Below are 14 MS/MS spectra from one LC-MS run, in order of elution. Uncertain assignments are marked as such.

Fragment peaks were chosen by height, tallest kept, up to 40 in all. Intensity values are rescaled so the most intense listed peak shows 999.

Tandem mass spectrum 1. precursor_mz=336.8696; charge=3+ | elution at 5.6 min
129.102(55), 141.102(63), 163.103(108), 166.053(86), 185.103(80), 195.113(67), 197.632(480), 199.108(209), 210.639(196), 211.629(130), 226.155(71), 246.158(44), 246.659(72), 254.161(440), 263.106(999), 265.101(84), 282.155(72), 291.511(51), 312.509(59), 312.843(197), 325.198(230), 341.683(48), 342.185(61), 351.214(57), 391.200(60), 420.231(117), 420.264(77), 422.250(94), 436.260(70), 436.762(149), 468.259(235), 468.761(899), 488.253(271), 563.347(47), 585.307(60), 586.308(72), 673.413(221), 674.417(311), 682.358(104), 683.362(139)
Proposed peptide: no peptide assigned
Measured neutral mass: 1007.587 Da
Several fragments fit a peptide of similar m/z: APRPPPKPM[Oxidation], 3+, precursor 336.19. Ions: y1 166.05, y2 263.11, b3 325.20, y3 391.20, b4 422.25, y4 488.25, y5 585.31, y6 682.36

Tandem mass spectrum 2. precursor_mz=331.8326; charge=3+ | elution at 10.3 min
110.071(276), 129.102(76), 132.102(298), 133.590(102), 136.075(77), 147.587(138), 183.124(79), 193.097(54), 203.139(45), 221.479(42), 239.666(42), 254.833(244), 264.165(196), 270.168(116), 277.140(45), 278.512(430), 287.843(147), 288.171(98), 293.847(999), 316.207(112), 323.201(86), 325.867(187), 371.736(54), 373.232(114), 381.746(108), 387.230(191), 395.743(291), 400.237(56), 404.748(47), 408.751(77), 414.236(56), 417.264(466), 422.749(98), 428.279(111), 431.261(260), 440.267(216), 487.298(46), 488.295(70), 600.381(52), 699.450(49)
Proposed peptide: unidentified
Measured neutral mass: 992.476 Da

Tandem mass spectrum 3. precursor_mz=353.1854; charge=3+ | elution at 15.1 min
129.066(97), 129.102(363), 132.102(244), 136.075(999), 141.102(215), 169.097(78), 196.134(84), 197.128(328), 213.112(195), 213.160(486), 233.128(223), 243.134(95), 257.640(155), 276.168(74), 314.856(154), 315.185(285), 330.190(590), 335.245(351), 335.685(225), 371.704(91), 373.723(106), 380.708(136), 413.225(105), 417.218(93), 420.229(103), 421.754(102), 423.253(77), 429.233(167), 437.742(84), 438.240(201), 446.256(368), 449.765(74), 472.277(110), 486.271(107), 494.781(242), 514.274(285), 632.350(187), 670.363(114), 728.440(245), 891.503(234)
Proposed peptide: unknown
Measured neutral mass: 1056.534 Da

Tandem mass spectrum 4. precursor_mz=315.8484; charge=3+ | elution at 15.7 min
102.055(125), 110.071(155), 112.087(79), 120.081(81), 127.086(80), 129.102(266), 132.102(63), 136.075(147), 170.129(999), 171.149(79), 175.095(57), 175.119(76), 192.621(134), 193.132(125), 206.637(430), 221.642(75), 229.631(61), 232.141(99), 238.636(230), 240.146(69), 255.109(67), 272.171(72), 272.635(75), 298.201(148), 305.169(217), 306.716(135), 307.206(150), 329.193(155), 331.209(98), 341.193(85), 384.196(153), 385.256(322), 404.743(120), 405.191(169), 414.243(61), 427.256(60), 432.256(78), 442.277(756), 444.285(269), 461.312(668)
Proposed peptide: M[Oxidation]RTVGPRL - more likely than not
Measured neutral mass: 944.523 Da
Peak identities:
112.09  immonium R-NH3
132.10  y1
193.13  y3++
221.64  y4++
240.15  b2-CH4SO
272.64  b5-NH3++
341.19  b3-CH4SO
385.26  y3
405.19  b3
414.24  internal RTVG
442.28  y4

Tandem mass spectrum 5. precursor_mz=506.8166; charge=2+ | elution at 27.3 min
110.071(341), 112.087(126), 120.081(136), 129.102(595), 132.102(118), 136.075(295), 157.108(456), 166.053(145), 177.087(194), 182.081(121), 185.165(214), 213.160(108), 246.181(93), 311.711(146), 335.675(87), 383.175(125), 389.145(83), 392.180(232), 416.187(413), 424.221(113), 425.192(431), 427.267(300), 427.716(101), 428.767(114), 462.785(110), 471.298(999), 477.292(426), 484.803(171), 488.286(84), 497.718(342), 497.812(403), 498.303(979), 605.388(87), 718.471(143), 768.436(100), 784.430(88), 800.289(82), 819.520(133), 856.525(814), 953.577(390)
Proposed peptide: RPVLRLTSA - more likely than not
Measured neutral mass: 1011.619 Da
Peak identities:
112.09  immonium R-NH3
177.09  y2
311.71  b5++
428.77  y8++
497.81  prec-H2O++
498.30  prec-NH3++
605.39  b5-NH3
718.47  b6-NH3
819.52  b7-NH3
856.53  y8

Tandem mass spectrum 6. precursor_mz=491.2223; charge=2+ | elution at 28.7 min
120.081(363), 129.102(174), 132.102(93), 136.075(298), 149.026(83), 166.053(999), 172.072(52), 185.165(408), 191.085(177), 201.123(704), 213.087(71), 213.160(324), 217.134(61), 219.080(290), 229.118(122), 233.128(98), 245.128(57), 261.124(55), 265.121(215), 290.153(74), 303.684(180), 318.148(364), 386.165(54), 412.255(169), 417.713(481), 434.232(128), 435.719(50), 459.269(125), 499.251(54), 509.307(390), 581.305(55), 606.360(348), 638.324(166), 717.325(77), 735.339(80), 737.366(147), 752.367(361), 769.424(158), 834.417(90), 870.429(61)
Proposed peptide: no reliable match
Measured neutral mass: 980.430 Da

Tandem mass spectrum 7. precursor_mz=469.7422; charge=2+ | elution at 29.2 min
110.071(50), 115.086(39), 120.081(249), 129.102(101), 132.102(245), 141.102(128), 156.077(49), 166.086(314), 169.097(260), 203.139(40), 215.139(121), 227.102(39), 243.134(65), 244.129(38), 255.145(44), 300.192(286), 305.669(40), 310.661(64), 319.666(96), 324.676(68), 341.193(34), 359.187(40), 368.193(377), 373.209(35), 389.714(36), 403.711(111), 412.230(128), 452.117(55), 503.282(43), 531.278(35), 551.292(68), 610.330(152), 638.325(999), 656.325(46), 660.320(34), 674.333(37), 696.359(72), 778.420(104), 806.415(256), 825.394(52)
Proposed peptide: IEDKSTVF - more likely than not
Measured neutral mass: 937.470 Da
Peak identities:
120.08  immonium F
166.09  y1
215.14  a2
243.13  b2
656.33  b6-H2O
674.33  b6
696.36  y6
825.39  y7

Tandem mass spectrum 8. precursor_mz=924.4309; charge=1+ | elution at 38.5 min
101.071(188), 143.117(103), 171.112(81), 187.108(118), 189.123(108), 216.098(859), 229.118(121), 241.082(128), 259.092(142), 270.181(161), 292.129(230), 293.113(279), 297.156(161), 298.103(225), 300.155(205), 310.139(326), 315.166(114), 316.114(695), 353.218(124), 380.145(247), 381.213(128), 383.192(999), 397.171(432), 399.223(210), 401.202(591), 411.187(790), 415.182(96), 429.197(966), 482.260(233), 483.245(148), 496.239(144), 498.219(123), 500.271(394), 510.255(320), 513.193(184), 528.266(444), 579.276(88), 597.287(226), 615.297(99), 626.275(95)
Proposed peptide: EEGLVSQY - highly likely
Modified residues: none | Measured neutral mass: 923.424 Da
Peak identities:
101.07  immonium Q
143.12  internal GL-CO
171.11  internal GL
187.11  internal VS
216.10  internal SQ
259.09  b2
270.18  internal GLV
292.13  y2-H2O
297.16  internal VSQ-H2O
300.16  internal EGL
310.14  y2
315.17  internal VSQ
316.11  b3
397.17  y3
399.22  internal EGLV
401.20  a4
411.19  b4-H2O
429.20  b4
496.24  y4
500.27  a5
510.26  b5-H2O
528.27  b5
597.29  b6-H2O
615.30  b6

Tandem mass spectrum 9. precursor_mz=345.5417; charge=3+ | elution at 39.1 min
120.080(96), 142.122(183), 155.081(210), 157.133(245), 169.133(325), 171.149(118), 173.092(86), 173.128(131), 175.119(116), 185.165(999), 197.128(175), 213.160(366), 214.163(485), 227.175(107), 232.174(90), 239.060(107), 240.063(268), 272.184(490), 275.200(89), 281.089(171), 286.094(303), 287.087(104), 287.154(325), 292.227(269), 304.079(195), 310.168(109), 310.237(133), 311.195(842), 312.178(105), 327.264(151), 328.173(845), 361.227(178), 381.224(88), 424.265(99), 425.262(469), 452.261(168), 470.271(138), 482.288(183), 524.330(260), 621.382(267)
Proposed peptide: unidentified
Measured neutral mass: 1033.603 Da

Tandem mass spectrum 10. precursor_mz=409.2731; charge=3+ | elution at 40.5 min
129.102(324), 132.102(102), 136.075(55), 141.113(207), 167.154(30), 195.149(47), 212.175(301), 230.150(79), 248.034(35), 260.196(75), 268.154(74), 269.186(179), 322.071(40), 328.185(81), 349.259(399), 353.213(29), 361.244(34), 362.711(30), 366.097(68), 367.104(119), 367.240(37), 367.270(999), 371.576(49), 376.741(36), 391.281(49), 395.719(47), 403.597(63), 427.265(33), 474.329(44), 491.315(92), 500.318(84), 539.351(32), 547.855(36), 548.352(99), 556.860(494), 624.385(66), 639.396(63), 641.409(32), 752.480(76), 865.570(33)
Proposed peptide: LPRSLGKLTKL - highly likely
Modified residues: none | Measured neutral mass: 1224.797 Da
Peak identities:
132.10  y1
260.20  y2
361.24  y3
367.24  b3
371.58  y10+++
376.74  b7++
403.60  prec-NH3+++
474.33  y4
539.35  b10-NH3++
547.86  b10++
548.35  y10-NH3++
556.86  y10++
624.39  b6
639.40  internal PRSLGK
752.48  b7
865.57  b8

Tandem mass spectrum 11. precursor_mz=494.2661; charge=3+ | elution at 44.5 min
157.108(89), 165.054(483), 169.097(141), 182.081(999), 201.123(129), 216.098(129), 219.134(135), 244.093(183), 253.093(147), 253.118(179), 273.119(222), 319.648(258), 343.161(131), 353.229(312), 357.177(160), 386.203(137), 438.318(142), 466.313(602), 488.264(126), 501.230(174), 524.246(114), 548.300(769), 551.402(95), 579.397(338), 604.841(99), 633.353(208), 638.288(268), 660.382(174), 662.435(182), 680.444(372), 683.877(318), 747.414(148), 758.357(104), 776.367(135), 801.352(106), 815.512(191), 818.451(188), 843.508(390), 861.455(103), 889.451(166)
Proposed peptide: none found
Measured neutral mass: 1479.776 Da

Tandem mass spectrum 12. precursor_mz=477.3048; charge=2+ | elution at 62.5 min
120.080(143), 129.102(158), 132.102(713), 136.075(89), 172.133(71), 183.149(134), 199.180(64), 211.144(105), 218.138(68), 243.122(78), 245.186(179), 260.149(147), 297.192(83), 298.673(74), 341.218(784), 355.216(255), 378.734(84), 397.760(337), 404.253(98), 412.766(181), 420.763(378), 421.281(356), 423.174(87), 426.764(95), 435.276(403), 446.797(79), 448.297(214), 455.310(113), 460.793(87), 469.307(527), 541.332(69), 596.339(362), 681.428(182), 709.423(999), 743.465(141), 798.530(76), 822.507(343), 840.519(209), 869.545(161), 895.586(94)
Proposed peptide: LPAKADLLL - highly likely
Modified residues: none | Measured neutral mass: 952.595 Da
Peak identities:
132.10  y1
183.15  a2
211.14  b2
245.19  y2
297.19  internal PAK
298.67  b6++
355.22  b7++
420.76  y8++
596.34  b6
681.43  a7
709.42  b7
743.47  y7
822.51  b8
840.52  y8

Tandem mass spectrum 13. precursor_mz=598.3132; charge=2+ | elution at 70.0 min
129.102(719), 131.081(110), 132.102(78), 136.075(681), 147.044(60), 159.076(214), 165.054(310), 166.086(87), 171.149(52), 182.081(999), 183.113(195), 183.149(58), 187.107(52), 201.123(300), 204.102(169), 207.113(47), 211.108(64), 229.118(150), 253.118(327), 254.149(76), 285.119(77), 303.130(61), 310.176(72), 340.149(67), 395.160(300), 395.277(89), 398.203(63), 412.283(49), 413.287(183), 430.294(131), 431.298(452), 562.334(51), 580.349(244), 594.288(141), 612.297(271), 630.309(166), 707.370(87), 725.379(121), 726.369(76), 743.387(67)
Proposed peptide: EVVSNTILSAY - almost certain
Modified residues: none | Measured neutral mass: 1194.612 Da
Peak identities:
131.08  internal SA-CO
136.08  immonium Y
159.08  internal SA
182.08  y1
187.11  internal VS
201.12  a2
211.11  b2-H2O
229.12  b2
253.12  y2
285.12  internal SNT-H2O
303.13  internal SNT
310.18  b3-H2O
340.15  y3
612.30  b6-H2O
630.31  b6
725.38  b7-H2O
726.37  b7-NH3
743.39  b7

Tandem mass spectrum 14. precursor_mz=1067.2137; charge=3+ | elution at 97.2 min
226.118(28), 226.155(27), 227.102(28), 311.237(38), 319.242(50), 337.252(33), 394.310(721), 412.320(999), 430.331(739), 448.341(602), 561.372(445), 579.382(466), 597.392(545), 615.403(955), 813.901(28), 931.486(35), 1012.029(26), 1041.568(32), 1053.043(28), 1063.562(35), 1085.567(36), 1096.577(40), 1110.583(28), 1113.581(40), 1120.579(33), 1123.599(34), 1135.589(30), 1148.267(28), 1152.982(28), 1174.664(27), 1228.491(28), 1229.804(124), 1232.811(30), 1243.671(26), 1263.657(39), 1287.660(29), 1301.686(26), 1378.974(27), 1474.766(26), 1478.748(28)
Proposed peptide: unassigned
Measured neutral mass: 3198.619 Da

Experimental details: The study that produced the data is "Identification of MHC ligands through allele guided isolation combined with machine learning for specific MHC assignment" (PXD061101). The sample comes from Homo sapiens. W6/32 immunoprecipitation of MHC class I from CHAPS lysates, TFA elution, split onto C18 Sep-Pak with 5/20/35/50% ACN or sequential elution, C18 desalting; nanoLC (EASY-nLC 1200, C18-AQ, 44 min) on Orbitrap Exploris 480 / Q Exactive, DDA. The sample: strain: LP-1; material: cell line MHC class I immunopeptides; extract: 50% acetonitrile C18 elution. Prep note: protease digestion skipped. Fragmentation was carried out by HCD.